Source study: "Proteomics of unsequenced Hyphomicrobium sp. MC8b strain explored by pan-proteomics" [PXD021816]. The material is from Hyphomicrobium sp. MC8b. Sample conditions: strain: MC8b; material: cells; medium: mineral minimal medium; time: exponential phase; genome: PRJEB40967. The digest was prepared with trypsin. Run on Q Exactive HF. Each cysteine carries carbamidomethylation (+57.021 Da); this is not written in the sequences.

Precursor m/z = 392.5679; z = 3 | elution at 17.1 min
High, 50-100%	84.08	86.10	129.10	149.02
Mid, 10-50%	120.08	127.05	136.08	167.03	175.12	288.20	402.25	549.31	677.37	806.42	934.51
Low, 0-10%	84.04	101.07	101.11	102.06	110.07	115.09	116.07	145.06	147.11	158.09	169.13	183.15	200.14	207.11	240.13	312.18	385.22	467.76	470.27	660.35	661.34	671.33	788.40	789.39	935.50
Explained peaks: y1 +R at 175.12; y2 +L at 288.20; y3 +N at 402.25; y4 +F at 549.31; y5 +Q at 677.37; y6 +E at 806.42; y7 +K at 934.51; y7++ at 467.76; y1-NH3 at 158.09; y3-NH3 at 385.22; y5-NH3 at 660.35; y6-H2O at 788.40; y6-NH3 at 789.39; immonium E-H2O at 84.04; immonium K-NH3 at 84.08; immonium L/I at 86.10; immonium Q at 101.07; immonium K at 101.11; immonium E at 102.06; immonium F at 120.08
Interpretation: LKKEQFNLR [99%]
Chemical formula: C53H90N16O14 | Monoisotopic mass: 1174.6822 Da | Intensity explained: 55% | Backbone bonds with an ion: 7 of 8 | Residues the ladder does not order: L1-K2